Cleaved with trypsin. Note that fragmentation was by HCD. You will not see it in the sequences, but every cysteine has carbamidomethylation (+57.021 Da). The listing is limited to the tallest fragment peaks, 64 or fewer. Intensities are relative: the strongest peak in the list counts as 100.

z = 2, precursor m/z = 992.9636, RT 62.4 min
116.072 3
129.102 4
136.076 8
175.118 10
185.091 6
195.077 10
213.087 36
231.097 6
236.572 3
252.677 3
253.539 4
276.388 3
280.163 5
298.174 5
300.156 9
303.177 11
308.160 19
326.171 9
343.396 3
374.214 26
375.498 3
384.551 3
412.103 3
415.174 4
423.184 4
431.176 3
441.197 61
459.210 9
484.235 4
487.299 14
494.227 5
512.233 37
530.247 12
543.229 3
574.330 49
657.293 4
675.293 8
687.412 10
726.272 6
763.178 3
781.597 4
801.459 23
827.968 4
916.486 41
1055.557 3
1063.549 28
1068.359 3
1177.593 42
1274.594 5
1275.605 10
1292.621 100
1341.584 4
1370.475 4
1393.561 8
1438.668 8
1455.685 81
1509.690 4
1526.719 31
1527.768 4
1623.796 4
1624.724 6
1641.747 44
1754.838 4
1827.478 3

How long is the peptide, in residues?
17 residues long.

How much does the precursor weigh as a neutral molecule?
Subtract 1.00728 from the m/z and multiply the result by 2: 1983.913 Da.

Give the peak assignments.
175.118: y1 +R; 303.177: y2 +Q; 374.214: y3 +A; 487.299: y4 +L; 574.330: y5 +S; 687.412: y6 +I; 801.459: y7 +N; 916.486: y8 +D; 1063.549: y9 +F; 1177.593: y10 +N; 1292.621: y11 +D; 1455.685: y12 +Y; 1526.719: y13 +A; 1641.747: y14 +D; 1754.838: y15 +I; 231.097: b2 +(+42.01)-TS; 459.210: b4 +ID; 530.247: b5 +A; 1274.594: y11-H2O; 1275.605: y11-NH3; 1438.668: y12-NH3; 1509.690: y13-NH3; 1624.724: y14-NH3; 213.087: b2-H2O; 326.171: b3-H2O; 441.197: b4-H2O; 512.233: b5-H2O; 675.293: b6-H2O; 116.072: a1; 300.156: internal-IDA; 136.076: immonium Y

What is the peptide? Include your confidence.
1. (+42.01)-TSIDAYDNFDNISLAQR [0.99]